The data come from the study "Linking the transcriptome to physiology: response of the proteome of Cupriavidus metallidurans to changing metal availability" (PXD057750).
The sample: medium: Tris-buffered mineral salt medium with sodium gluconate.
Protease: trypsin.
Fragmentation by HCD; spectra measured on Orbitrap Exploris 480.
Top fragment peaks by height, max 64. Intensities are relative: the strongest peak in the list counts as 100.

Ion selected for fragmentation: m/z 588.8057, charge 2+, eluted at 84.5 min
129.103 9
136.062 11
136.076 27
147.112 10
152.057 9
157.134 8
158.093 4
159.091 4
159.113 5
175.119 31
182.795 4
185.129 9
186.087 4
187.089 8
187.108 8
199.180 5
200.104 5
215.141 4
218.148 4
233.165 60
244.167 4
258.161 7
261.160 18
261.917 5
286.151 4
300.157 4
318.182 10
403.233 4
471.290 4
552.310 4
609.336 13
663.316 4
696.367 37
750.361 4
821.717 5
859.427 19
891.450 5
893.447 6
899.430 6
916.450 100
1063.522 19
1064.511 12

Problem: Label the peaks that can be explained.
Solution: 175.119: y1, 552.310: y4, 609.336: y5, 696.367: y6, 859.427: y7, 916.450: y8, 1063.522: y9, 261.160: b2, 318.182: b3, 158.093: y1-NH3, 899.430: y8-NH3, 233.165: a2, 215.141: internal TI, 136.076: immonium Y

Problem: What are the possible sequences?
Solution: LFGYSGYTIR
Posterior probability: 0.99